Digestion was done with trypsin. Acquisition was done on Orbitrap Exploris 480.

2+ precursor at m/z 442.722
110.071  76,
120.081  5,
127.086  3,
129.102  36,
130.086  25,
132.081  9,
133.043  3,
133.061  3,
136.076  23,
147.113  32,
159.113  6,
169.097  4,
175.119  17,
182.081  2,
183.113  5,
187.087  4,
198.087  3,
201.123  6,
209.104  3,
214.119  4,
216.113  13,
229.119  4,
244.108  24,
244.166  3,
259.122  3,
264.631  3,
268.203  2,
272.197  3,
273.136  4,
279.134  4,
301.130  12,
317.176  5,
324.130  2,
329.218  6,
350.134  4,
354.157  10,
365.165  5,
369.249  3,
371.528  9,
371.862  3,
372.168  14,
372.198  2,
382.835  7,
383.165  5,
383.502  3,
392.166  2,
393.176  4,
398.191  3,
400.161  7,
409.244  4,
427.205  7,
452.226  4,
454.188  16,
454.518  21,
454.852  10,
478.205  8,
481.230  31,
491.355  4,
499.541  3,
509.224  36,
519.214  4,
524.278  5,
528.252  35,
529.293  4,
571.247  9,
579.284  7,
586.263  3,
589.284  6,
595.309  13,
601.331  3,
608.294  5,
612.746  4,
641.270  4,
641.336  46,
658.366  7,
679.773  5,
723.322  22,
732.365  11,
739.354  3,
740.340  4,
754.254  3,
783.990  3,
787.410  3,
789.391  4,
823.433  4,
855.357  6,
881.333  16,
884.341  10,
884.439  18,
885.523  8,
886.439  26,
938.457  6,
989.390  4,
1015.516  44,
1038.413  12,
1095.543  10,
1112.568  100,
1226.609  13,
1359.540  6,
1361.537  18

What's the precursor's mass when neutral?
The calculation (m/z − 1.00728) × 2 returns 883.429 Da.

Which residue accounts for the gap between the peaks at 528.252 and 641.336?
Gap 113.084: leucine or isoleucine (L/I), residue mass 113.084.

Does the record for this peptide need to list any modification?
The answer is no.

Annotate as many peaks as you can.
110.071 (immonium H), 641.336 (y5), 528.252 (y4), 244.108 (b2), 884.439 (precursor), 175.119 (y1), 216.113 (a2), 427.205 (y3), 264.631 (y4^2+)

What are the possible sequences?
GWITHDR, 95%